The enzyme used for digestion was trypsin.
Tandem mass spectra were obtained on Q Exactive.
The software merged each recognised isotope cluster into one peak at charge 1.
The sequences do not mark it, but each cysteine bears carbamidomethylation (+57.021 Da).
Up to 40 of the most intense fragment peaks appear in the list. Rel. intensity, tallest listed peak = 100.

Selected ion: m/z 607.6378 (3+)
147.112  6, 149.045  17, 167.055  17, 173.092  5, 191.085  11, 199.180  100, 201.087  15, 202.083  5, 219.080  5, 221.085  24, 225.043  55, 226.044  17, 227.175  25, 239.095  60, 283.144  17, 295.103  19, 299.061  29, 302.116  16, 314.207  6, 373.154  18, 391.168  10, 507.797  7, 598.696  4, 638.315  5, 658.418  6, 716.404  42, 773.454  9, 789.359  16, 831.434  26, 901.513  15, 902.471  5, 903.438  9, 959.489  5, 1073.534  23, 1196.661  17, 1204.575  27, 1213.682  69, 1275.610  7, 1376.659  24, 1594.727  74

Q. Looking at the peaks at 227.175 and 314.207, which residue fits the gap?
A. The gap comes to 87.032. The residue that fits is serine (S), residue mass 87.032.

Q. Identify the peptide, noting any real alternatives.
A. {"IISMTAMNQDGVRQEK": "99%"}

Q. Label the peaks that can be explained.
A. 147.112 [y1 +K], 716.404 [y6], 831.434 [y7 +D], 959.489 [y8 +Q], 1073.534 [y9 +N], 1204.575 [y10 +M], 1275.610 [y11 +A], 638.315 [y11^2], 1376.659 [y12 +T], 1594.727 [y14 +SM], 227.175 [b2 +II], 314.207 [b3 +S], 789.359 [y14-NH3^2], 199.180 [a2], 173.092 [internal TA], 191.085 [internal SM-CO], 219.080 [internal SM], 391.168 [internal SMTA]

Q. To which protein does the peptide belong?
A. WD repeat-containing protein 89 (CELE_T18D3.1, Q22540), residues 289 to 304.

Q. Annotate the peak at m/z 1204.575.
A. Ion y10 is the peak at m/z 1204.575: the last 10 residues (MNQDGVRQEK), charge 1+.

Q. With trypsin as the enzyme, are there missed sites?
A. 1 altogether: after R13.